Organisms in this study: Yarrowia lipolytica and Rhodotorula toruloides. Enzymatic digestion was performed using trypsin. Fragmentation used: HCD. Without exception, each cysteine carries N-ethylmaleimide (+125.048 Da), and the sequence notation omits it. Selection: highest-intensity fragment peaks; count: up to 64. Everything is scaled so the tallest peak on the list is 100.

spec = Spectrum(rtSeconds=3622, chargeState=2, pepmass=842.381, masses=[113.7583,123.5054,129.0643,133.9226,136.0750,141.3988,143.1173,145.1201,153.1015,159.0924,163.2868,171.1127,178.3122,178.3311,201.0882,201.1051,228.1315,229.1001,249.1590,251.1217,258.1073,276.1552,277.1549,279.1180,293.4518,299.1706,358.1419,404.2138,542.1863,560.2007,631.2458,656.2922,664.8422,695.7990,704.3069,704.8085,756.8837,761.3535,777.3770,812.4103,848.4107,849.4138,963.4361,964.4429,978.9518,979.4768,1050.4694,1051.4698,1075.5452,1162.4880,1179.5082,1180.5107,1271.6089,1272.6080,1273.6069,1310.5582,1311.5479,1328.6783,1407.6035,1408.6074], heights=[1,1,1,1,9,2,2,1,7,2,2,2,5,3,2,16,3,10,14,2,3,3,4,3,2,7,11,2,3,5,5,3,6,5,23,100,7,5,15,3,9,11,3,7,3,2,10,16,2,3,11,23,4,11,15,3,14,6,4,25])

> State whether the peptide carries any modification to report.
No modifications to list.

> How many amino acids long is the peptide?
14 residues long.

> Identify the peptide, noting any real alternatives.
YLPMESDAPFEQEK [near certain, 99%]

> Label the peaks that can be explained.
ion	m/z
b12	1408.6074
y12 2+	704.3069
y6	777.3770
a2	249.1590
y10	1179.5082
int PME	358.1419
y9	1050.4694
immonium Y	136.0750
y7	848.4107
y12-NH3 2+	695.7990
int PMESD	560.2007
y12	1407.6035
b2	277.1549
y8	963.4361
y10-NH3	1162.4880
y2	276.1552
y11	1310.5582
y3	404.2138

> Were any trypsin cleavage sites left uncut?
None present.